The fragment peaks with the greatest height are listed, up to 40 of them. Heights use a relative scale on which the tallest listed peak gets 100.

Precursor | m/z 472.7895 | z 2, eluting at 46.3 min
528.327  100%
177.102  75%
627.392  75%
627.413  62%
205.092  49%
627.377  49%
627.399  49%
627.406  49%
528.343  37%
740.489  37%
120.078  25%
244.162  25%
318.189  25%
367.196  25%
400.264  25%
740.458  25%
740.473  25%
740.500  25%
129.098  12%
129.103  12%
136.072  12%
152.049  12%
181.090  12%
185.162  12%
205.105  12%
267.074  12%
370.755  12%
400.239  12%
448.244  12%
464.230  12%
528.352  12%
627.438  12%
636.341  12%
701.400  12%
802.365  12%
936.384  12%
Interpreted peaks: y4 (528.33) | a2 (177.10) | y5 (627.39) | b2 (205.09) | imm(F) (120.08) | y2 (244.16) | y3 (400.26) | y6 (740.47) | b6 (701.40)
Call: GFLVQRPK
ID confidence: 0.99
Mods: none; Molecular formula: C44H73N13O10; Calculated mass: 943.5603 Da; Error: +4.3 ppm; Explained intensity: 41%; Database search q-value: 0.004; Precursor neutral mass: 943.564 Da; Specificity: one end was not made by the enzyme; Residues the ladder does not order: G1-F2, P7-K8

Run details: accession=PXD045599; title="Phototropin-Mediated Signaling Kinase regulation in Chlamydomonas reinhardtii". Sample species: Chlamydomonas reinhardtii. Protein digestion was performed with trypsin. Recorded on TripleTOF 5600.